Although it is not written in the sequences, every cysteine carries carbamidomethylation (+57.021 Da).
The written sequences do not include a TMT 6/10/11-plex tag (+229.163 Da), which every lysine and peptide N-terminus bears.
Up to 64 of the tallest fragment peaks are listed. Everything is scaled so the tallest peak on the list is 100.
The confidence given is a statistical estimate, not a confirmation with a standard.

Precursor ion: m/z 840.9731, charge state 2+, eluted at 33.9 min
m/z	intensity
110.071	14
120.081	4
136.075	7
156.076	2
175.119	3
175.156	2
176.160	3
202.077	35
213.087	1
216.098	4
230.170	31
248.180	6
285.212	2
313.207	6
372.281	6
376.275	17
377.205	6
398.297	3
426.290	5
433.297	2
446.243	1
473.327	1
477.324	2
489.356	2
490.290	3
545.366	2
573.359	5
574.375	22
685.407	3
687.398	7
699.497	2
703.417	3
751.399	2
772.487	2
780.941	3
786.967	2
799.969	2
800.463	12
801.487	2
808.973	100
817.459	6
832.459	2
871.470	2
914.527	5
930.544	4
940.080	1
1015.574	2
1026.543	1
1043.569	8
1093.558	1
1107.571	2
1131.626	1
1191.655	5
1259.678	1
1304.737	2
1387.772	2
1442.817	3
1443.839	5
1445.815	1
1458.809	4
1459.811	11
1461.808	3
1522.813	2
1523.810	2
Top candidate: M[Oxidation]IFNLNEPTK [60%]; M[Oxidation]LFNLNEPTK [35%]
These differ only by I and L, which have the same mass.
Fragment ions (top candidate):
808.97  precursor-CH4SO 2+
230.17  intact tag
574.38  y3
376.28  y1
1043.57  b7-CH4SO
687.40  b4-CH4SO
817.46  y5
377.21  b1
426.29  b2-CH4SO
1191.66  y8
914.53  b6-CH4SO
573.36  b3-CH4SO
930.54  y6
120.08  imm F
703.42  y4
490.29  b2
685.41  y4-H2O
832.46  precursor-NH3 2+
751.40  b4
1304.74  y9
477.32  y2
1107.57  b7

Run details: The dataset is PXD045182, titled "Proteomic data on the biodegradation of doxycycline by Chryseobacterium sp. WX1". The sample was obtained from Chryseobacterium sp. P567. Sample conditions: strain: WX1; material: cells; time: 24 h; medium: doxycycline degradation medium. Digestion protease: trypsin. Acquisition details: instrument Orbitrap Exploris 480, fragmentation HCD.